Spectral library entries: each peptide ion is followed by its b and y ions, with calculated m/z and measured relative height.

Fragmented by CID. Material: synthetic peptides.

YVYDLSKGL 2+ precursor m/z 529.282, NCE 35
189.123	40	y2
263.139	320	b2
317.218	30	y3
398.216	70	y7^2
404.250	120	y4
426.202	50	b3
435.224	10	b7^2
463.735	20	b8^2
517.334	100	y5
541.229	30	b4
632.361	150	y6
654.313	70	b5
741.345	30	b6
795.425	999	y7
869.440	70	b7
894.493	20	y8
926.462	40	b8

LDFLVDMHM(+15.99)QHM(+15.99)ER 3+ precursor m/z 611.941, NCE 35
229.118	100	b2
376.187	170	b3
432.179	20	y6^2
451.197	20	y3
489.271	70	b4
500.708	70	y7^2
559.754	10	b9^2
566.228	200	y8^2
588.256	90	y4
623.783	280	b10^2
673.276	949	y10^2
703.366	30	b6
716.314	20	y5
729.818	470	y11^2
803.352	999	y12^2
830.352	30	b13^2
860.866	320	y13^2
863.350	20	y6

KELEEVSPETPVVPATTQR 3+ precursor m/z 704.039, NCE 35
258.145	10	b2
337.185	160	y6^2
371.229	20	b3
386.719	60	y7^2
404.225	20	y3
408.211	20	b7^2
484.780	450	y9^2
500.271	30	b4
505.273	50	y4
521.259	30	b9^2
535.304	80	y10^2
571.782	130	b10^2
576.310	60	y5
620.309	60	b11^2
629.314	50	b5
648.351	130	y12^2
669.843	260	b12^2
673.363	999	y6
691.867	260	y13^2
719.377	330	b13^2
728.383	120	b6
741.402	10	y14^2
767.904	20	b14^2
772.431	120	y7
803.422	30	b15^2
805.923	10	y15^2
815.415	120	b7
853.946	30	b16^2
870.444	10	y16^2
871.500	40	y8
904.470	10	b17^2
912.467	20	b8
926.986	10	y17^2
968.552	170	y9
991.507	10	y18^2
1041.510	50	b9
1142.558	200	b10
1338.679	20	b12
1437.747	60	b13

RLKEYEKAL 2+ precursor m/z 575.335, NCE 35
331.234	50	y3
398.287	30	b3
410.222	10	b6^2
474.269	959	b7^2
509.788	999	b8^2
527.330	60	b4
623.340	30	y5
690.393	40	b5
819.436	230	b6
947.531	40	b7

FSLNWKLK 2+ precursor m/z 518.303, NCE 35
147.113	20	y1
235.108	280	b2
260.197	190	y2
287.689	20	y4^2
344.711	30	y5^2
348.192	10	b3
388.292	180	y3
401.253	669	y6^2
444.769	10	y7^2
445.250	899	b7^2
462.235	110	b4
574.371	440	y4
648.314	100	b5
688.414	949	y5
776.409	100	b6
801.498	999	y6
888.530	370	y7
889.493	559	b7

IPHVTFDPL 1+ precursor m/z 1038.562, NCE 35
348.203	10	b3
447.271	70	b4
548.319	30	b5
592.298	20	y5
691.366	20	y6
695.388	110	b6
810.414	999	b7
828.425	699	y7
907.467	40	b8
925.478	70	y8

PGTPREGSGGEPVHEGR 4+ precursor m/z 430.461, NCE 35
155.081	50	b2
175.119	30	y1
232.140	110	y2
249.625	420	y4^2
255.145	20	b5^2
256.129	70	b3
299.159	20	y5^2
313.154	20	y9^3
319.666	10	b6^2
348.177	509	b7^2
353.182	30	b4
361.183	210	y3
391.693	30	b8^2
404.186	50	y12^3
412.206	150	y7^2
420.204	30	b9^2
440.717	20	y8^2
448.715	30	b10^2
453.553	90	b14^3
456.220	40	y13^3
469.228	70	y9^2
488.571	649	y14^3
496.567	70	b15^3
498.242	410	y4
509.283	20	b5
512.744	40	y10^2
513.236	350	b11^2
515.574	40	b16^3
522.254	300	y15^3
541.255	999	y11^2
561.762	120	b12^2
597.310	110	y5
605.776	20	y12^2
611.297	80	b13^2
694.363	90	y6
695.347	50	b7
732.353	30	y14^2
1025.465	20	b11

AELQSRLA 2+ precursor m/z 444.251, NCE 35
201.087	519	b2
203.139	160	y2
287.669	20	y5^2
314.171	240	b3
343.185	170	b6^2
344.211	839	y6^2
359.240	130	y3
399.727	999	b7^2
408.732	450	y7^2
529.262	50	b5
574.331	579	y5
685.363	400	b6
687.415	689	y6
798.447	100	b7
816.457	10	y7

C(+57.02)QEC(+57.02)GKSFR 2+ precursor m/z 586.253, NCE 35
175.119	20	y1
289.096	40	b2
322.187	30	y2
377.687	20	y6^2
409.219	110	y3
418.139	90	b3
499.197	10	b8^2
506.237	30	y8^2
537.314	40	y4
578.170	999	b4
594.336	60	y5
635.191	30	b5
754.366	150	y6
763.286	20	b6
883.409	130	y7
997.387	30	b8

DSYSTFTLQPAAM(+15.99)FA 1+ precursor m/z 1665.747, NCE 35
623.286	999	y6
751.344	420	y7
864.428	60	y8
915.409	60	b8
965.476	100	y9
1043.468	130	b9
1112.544	60	y10
1211.558	50	b11
1213.592	30	y11
1282.595	90	b12
1300.624	50	y12
1429.630	80	b13
1576.699	40	b14

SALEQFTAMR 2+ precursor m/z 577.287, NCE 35
175.119	50	y1
272.160	140	b3
306.159	200	y2
377.197	350	y3
401.203	190	b4
441.711	40	y7^2
478.244	370	y4
498.253	999	y8^2
529.262	190	b5
533.771	40	y9^2
625.313	480	y5
676.330	180	b6
753.371	509	y6
777.378	200	b7
848.415	120	b8
882.414	470	y7
979.455	120	b9
995.498	140	y8

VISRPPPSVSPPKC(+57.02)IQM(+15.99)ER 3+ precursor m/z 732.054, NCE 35
346.673	133	y5^2
456.293	166	b4
467.279	33	b9^2
510.795	67	b10^2
539.263	100	y8^2
559.322	33	b11^2
579.255	67	y4
587.789	999	y9^2
631.305	166	y10^2
671.896	33	b13^2
680.839	33	y11^2
692.340	100	y5
724.355	133	y12^2
751.911	33	b14^2
808.453	67	b15^2
834.483	100	b8
852.370	133	y6
869.934	266	y15^2
933.552	200	b9
980.465	33	y7
991.501	100	y17^2
1010.521	33	b18^2
1020.584	666	b10
1077.518	166	y8
1174.571	166	y9

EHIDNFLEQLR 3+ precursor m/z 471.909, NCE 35
175.119	40	y1
208.634	10	y3^2
273.156	40	y4^2
288.203	40	y2
329.698	200	y5^2
378.669	200	b6^2
403.232	40	y6^2
416.262	220	y3
435.211	470	b7^2
460.253	290	y7^2
499.733	140	b8^2
545.304	999	y4
563.762	70	b9^2
574.309	10	y9^2
609.263	40	b5
620.304	40	b10^2
658.388	230	y5
756.331	400	b6
869.415	50	b7
998.458	10	b8